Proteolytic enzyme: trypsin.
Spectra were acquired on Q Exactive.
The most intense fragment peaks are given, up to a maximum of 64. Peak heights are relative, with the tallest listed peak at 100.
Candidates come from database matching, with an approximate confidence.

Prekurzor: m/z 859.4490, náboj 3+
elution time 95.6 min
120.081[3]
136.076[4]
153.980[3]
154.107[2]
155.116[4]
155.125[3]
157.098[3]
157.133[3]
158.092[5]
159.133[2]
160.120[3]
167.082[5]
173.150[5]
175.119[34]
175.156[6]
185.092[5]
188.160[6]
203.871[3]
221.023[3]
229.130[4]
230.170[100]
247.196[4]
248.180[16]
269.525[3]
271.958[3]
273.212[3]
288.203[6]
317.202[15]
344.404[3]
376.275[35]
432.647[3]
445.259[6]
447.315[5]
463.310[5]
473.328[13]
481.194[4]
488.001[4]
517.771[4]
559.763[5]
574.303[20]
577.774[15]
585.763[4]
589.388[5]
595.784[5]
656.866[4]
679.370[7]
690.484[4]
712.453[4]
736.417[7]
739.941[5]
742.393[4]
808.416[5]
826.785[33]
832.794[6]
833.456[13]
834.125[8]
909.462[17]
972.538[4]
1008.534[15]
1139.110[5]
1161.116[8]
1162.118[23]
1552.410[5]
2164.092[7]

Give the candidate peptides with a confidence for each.
(+229.16)-SQEVS(+79.97)EEK(+229.16)IVTTTATTSAR, 99%

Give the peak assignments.
175.119	y1
808.416	y8
909.462	y9
1008.534	y10
739.941	y12^2
317.202	b1
445.259	b2
574.303	b3
158.092	y1-NH3
229.130	y2-NH3
742.393	b5-H3PO4
679.370	b8-H3PO4^2
972.538	b14-H3PO4^2
826.785	prec-H3PO4^3
230.170	whole tag

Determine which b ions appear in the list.
b1, b2 and b3.

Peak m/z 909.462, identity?
Identity of m/z 909.462: y9 - the last 9 residues (TTTATTSAR), charge 1+.